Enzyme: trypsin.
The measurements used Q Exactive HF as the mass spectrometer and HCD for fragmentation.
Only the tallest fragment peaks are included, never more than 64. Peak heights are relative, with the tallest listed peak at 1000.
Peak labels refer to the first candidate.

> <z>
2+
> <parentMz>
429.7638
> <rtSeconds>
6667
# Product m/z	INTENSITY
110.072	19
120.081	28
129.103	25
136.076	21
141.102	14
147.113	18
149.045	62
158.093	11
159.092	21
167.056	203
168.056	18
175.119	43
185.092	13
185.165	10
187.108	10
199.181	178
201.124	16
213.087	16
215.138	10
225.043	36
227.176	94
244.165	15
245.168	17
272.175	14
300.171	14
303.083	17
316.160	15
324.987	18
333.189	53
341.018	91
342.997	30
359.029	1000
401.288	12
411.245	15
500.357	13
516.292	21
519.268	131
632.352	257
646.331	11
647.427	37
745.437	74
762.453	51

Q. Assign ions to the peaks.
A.
175.12,y_1
333.19,y_3
519.27,y_4
632.35,y_5
745.44,y_6
227.18,b_2
158.09,y_1-NH3
316.16,y_3-NH3
199.18,a_2
159.09,W immonium

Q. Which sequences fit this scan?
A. ILLWTGR
Confidence: 0.99

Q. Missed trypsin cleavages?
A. There are none.